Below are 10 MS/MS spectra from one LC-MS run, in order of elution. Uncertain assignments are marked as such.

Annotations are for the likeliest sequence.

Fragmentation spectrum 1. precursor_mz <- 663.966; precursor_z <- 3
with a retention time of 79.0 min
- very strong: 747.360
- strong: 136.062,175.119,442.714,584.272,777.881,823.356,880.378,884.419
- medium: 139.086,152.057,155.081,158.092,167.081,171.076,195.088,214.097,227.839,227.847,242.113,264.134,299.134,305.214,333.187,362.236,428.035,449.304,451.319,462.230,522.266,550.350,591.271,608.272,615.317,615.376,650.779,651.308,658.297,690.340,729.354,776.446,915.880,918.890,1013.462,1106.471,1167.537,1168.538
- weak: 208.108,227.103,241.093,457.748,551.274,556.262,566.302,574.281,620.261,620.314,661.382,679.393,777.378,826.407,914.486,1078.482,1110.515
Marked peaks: internal-GP = 155.081, y1-NH3 = 158.092, y1 = 175.119, internal-HG = 195.088, internal-PE = 227.103, tag ion = 305.214, y3 = 333.187, b1 = 362.236, y8²⁺ = 442.714, y4 = 462.230, b2 = 522.266, y11²⁺ = 584.272, y5 = 591.271, b10²⁺ = 650.779, b3 = 651.308, parent-NH3³⁺ = 658.297, y6 = 690.340, y7-H2O = 729.354, y7 = 747.360, b5 = 823.356, b6 = 880.378, y8 = 884.419, y9 = 1013.462, a8 = 1078.482, b8 = 1106.471, y10 = 1110.515, y11 = 1167.537, y11 isotope = 1168.538
First choice: (tmtpro)-GC(cam)EGDGPEHGVEEGTR
Conf.: confident, 99%
Neutral mass: 1988.876 Da

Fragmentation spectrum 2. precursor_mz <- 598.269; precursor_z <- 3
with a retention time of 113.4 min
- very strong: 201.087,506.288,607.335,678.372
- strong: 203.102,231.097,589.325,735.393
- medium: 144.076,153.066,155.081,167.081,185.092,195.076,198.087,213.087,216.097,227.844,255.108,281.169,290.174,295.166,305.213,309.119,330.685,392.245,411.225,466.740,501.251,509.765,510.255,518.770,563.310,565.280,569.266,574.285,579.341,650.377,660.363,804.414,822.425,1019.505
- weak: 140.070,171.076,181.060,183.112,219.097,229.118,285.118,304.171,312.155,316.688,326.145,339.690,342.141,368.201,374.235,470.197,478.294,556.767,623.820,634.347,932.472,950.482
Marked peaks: internal-NT-H2O = 198.087, y2-H2O = 201.087, internal-ET-CO = 203.102, internal-ET-H2O = 213.087, internal-NT = 216.097, y2 = 219.097, internal-VE = 229.118, internal-ET = 231.097, tag ion = 305.213, b1 = 392.245, a2 = 478.294, b2 = 506.288, a3 = 579.341, b3-H2O = 589.325, b3 = 607.335, a4 = 650.377, b4-H2O = 660.363, b4 = 678.372, b5 = 735.393, b6-H2O = 804.414, b6 = 822.425, b7-H2O = 932.472, b7 = 950.482, b8-H3PO4 = 1019.505
First choice: (tmtpro)-SNTAGSQS(ph)QVETEA
Conf.: confident, 98%
Neutral mass: 1791.785 Da

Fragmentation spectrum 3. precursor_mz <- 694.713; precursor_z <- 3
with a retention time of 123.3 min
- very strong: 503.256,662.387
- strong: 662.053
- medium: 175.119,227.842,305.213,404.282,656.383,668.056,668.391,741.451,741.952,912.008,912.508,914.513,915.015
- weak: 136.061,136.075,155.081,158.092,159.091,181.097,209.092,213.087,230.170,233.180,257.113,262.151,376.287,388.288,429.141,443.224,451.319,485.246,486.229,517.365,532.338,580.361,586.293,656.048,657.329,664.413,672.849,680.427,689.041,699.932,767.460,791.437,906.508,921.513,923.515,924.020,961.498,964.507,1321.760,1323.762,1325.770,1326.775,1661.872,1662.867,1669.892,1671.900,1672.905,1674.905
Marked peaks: imm Y = 136.075, y1-NH3 = 158.092, y1 = 175.119, y2 = 262.151, tag ion = 305.213, a1 = 376.287, b1 = 404.282, y5-H2O = 485.246, y5-NH3 = 486.229, y5 = 503.256, b2 = 517.365, y6-H3PO4 = 586.293, y7-H3PO4 = 657.329, parent-H3PO4³⁺ = 662.053, b6²⁺ = 664.413, b3 = 680.427, parent-NH3³⁺ = 689.041, b7²⁺ = 699.932, b8-H3PO4²⁺ = 741.451, b8-H3PO4²⁺ isotope = 741.952, b4 = 767.460
First choice: (tmtpro)-VLYSQK(tmtpro)AT(ph)PGSSR
Conf.: confident, 99%
Neutral mass: 2081.117 Da

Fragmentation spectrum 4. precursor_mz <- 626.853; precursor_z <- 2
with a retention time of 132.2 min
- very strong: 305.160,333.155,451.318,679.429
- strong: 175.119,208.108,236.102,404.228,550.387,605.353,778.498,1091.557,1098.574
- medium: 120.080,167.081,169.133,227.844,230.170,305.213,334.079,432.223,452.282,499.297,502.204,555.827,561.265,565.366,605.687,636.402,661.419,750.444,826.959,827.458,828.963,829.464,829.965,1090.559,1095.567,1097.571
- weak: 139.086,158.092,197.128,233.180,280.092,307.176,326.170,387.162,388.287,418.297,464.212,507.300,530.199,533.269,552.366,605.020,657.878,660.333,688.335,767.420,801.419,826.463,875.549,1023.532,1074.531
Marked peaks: imm F = 120.080, y1-NH3 = 158.092, y1 = 175.119, tag ion = 305.213, y3-NH3 = 387.162, b1 = 452.282, b2 = 565.366, b3 = 636.402, y6 = 688.335, b4 = 750.444, y7 = 801.419
First choice: (tmtpro)-FLANVNDR
Conf.: fairly confident, 90%
Neutral mass: 1251.691 Da

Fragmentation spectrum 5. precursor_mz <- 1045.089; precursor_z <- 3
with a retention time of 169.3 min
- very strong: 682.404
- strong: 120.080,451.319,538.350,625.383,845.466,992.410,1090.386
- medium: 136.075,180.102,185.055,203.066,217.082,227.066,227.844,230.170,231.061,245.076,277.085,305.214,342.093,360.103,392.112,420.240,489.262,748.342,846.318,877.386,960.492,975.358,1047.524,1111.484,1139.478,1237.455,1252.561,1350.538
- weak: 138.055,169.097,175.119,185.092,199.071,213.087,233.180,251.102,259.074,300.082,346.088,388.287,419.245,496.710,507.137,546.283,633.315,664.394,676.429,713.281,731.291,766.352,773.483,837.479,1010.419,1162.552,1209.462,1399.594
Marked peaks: imm F = 120.080, imm Y = 136.075, internal-SD-H2O = 185.055, internal-SD = 203.066, internal-DE-CO = 217.082, internal-DE-H2O = 227.066, internal-DD = 231.061, internal-DE = 245.076, internal-M(ox)E-H2O = 259.074, internal-M(ox)E = 277.085, tag ion = 305.214, internal-DED-H2O = 342.093, internal-DDD = 346.088, internal-DED = 360.103, internal-M(ox)ED = 392.112, b1 = 420.240, y1 = 451.319, b2-H3PO4 = 489.262, internal-M(ox)EDD = 507.137, y2 = 538.350, b3-H3PO4 = 546.283, y3 = 625.383, b4-H3PO4 = 633.315, y4-H2O = 664.394, y4 = 682.404, b4-H2O = 713.281, b4 = 731.291, b5-H3PO4 = 748.342, y5 = 845.466, b5 = 846.318, b6-H3PO4 = 877.386, y6 = 960.492, b6 = 975.358, b7-H3PO4 = 992.410, y7 = 1047.524, b7 = 1090.386, b8-H3PO4 = 1139.478, y8 = 1162.552, a8 = 1209.462, b8 = 1237.455, b9-H3PO4 = 1252.561, b9 = 1350.538, b10-H3PO4 = 1399.594
First choice: (tmtpro)-DS(ph)GSDEDFLM(ox)EDDDDSDYGSSK(tmtpro)
Conf.: confident, 98%
Neutral mass: 3132.245 Da

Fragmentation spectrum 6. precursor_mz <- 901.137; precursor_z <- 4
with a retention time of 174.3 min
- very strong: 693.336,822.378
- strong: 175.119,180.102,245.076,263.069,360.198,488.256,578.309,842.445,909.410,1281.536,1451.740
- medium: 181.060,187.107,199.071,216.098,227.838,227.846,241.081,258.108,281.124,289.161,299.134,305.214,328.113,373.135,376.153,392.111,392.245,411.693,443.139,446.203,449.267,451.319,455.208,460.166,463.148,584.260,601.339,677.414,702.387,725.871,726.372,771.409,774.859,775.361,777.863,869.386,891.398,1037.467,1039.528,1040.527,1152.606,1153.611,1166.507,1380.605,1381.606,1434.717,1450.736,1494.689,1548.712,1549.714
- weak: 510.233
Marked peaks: y1 = 175.119, internal-SQ = 216.098, internal-ED = 245.076, internal-QE = 258.108, internal-M(ox)D = 263.069, internal-PSN-H2O = 281.124, y2 = 289.161, internal-PSN = 299.134, tag ion = 305.214, y3 = 360.198, internal-QED = 373.135, internal-LM(ox)D = 376.153, internal-M(ox)DE = 392.111, b1 = 392.245, b2 = 449.267, internal-DESQ = 460.166, internal-M(ox)DEA = 463.148, y4 = 488.256, b3 = 578.309, y5 = 601.339, b4 = 693.336, y6 = 702.387, y7-H3PO4 = 771.409, y14-H3PO4²⁺ = 774.859, y14-H3PO4²⁺ isotope = 775.361, b5 = 822.378, y8-H3PO4 = 842.445, y7 = 869.386, b6-H2O = 891.398, b6 = 909.410, b7 = 1037.467, b8 = 1166.507, b9 = 1281.536, b10 = 1380.605, b10 isotope = 1381.606, y14-H3PO4 = 1548.712, y14-H3PO4 isotope = 1549.714
First choice: (tmtpro)-SGEDESQEDVLM(ox)DEAPSNLS(ph)QAS(ph)TLQANR
Conf.: leaning, 75%
Other candidates: (tmtpro)-SGEDESQEDVLM(ox)DEAPS(ph)NLSQAS(ph)TLQANR - doubtful, 25%
Neutral mass: 3600.519 Da

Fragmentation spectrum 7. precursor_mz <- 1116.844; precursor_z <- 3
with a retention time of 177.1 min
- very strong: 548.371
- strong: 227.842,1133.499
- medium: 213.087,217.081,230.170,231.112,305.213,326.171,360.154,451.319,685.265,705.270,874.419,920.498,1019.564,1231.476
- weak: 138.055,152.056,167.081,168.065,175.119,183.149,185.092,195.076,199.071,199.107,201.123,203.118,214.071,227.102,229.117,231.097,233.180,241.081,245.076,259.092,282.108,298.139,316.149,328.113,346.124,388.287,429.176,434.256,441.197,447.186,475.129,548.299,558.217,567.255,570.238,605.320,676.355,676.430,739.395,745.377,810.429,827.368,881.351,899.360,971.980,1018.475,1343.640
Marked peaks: internal-DP-CO = 185.092, internal-ES-H2O = 199.071, internal-TV = 201.123, internal-DP = 213.087, internal-ES = 217.081, internal-LD = 229.117, internal-DE = 245.076, internal-VDT-H2O = 298.139, tag ion = 305.213, internal-VDT = 316.149, internal-DPL = 326.171, b1 = 434.256, internal-DPLD = 441.197, y1 = 451.319, internal-DEDD = 475.129, b2 = 548.299, y2 = 548.371, internal-PLDED = 570.238, b3 = 605.320, b4 = 676.355, y3 = 676.430, internal-PLDEDD = 685.265, b5-H3PO4 = 745.377, b6-H3PO4 = 874.419, y5 = 920.498, b8-H3PO4 = 1018.475, y6 = 1019.564, b9-H3PO4 = 1133.499, b9 = 1231.476, b11-H3PO4 = 1343.640
First choice: (tmtpro)-ENGAS(ph)ESGDPLDEDDVDTVVDEQPK(tmtpro)
Conf.: leaning, 75%
Other candidates: (tmtpro)-ENGASES(ph)GDPLDEDDVDTVVDEQPK(tmtpro) - doubtful, 25%
Neutral mass: 3347.510 Da

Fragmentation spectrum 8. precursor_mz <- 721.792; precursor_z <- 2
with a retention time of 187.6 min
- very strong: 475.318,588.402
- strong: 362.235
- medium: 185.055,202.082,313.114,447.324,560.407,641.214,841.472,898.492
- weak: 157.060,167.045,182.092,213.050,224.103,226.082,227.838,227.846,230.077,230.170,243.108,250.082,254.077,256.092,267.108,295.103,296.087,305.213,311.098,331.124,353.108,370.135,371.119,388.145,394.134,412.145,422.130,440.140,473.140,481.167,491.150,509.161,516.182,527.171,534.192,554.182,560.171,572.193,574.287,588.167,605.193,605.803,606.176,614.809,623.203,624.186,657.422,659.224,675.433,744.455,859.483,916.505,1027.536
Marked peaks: y2-H3PO4 = 202.082, tag ion = 305.213, y3-H3PO4 = 331.124, b1 = 362.235, y4-H3PO4 = 388.145, a2 = 447.324, b2 = 475.318, a3 = 560.407, b3 = 588.402, b4-H2O = 657.422, b4 = 675.433, b5-H3PO4 = 744.455, b6-H3PO4 = 859.483, b7-H3PO4 = 916.505
First choice: (tmtpro)-GIISS(ph)DGES(ph)N
Conf.: fairly confident, 95%
Other candidates: (tmtpro)-GIIS(ph)SDGES(ph)N - doubtful, 5%
Neutral mass: 1441.569 Da

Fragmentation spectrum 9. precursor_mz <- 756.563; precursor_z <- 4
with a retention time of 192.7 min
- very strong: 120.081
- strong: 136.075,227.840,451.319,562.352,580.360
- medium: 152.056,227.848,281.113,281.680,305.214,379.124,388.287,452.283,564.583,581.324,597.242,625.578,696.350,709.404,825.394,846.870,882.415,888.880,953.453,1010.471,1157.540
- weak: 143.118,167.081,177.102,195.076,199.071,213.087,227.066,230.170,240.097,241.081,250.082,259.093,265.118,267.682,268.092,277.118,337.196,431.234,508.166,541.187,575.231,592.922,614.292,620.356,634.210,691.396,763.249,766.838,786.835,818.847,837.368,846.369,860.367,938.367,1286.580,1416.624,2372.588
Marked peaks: imm F = 120.081, imm Y = 136.075, internal-EE-H2O = 241.081, internal-EE = 259.093, internal-FE = 277.118, y2-H2O²⁺ = 281.680, tag ion = 305.214, y1 = 451.319, b1 = 452.283, y2-H2O = 562.352, y2 = 580.360, b2 = 581.324, y3-H2O = 691.396, b3 = 696.350, y3 = 709.404, b4 = 825.394, b5 = 882.415, b6 = 953.453, b7 = 1010.471, b8 = 1157.540, b9 = 1286.580
First choice: (tmtpro)-FEDEGAGFEES(ph)SETGDY(ph)EEK(tmtpro)
Conf.: doubtful, 20%
Other candidates: (tmtpro)-FEDEGAGFEESS(ph)ETGDY(ph)EEK(tmtpro) - doubtful, 20%; (tmtpro)-FEDEGAGFEES(ph)S(ph)ETGDYEEK(tmtpro) - doubtful, 20%; (tmtpro)-FEDEGAGFEESSET(ph)GDY(ph)EEK(tmtpro) - doubtful, 10%
Neutral mass: 3022.223 Da

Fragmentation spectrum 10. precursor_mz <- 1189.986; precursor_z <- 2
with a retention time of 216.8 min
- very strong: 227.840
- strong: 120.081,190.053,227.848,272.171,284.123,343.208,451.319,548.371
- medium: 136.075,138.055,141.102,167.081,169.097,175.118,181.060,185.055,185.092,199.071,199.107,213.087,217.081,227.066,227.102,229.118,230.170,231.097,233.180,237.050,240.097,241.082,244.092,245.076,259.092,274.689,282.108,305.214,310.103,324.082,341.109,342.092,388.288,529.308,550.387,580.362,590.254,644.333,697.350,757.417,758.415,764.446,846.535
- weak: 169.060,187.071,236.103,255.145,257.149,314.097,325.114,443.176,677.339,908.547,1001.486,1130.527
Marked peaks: imm F = 120.081, y1 = 175.118, b1 = 190.053, y2-NH3 = 255.145, y2 = 272.171, y3 = 343.208, y5 = 529.308, y6 = 644.333, y7 = 757.417, y9 = 1001.486, y10 = 1130.527
First choice: (ac)-M(ox)LTDSGGGGTS(ph)FEEDLDSVAPR
Conf.: doubtful, 35%
Other candidates: (ac)-M(ox)LT(ph)DSGGGGTSFEEDLDSVAPR - doubtful, 20%; (ac)-M(ox)LTDS(ph)GGGGTSFEEDLDSVAPR - doubtful, 20%; (ac)-M(ox)LTDSGGGGT(ph)SFEEDLDSVAPR - doubtful, 15%
Neutral mass: 2377.957 Da

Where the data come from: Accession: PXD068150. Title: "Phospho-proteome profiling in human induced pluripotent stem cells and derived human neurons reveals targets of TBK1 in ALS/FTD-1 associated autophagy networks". This one is from Homo sapiens. Conditions of this sample: method: TMTpro 18-plex, Orbitrap HCD MS2. Cleaved with trypsin. Spectra were acquired by HCD fragmentation.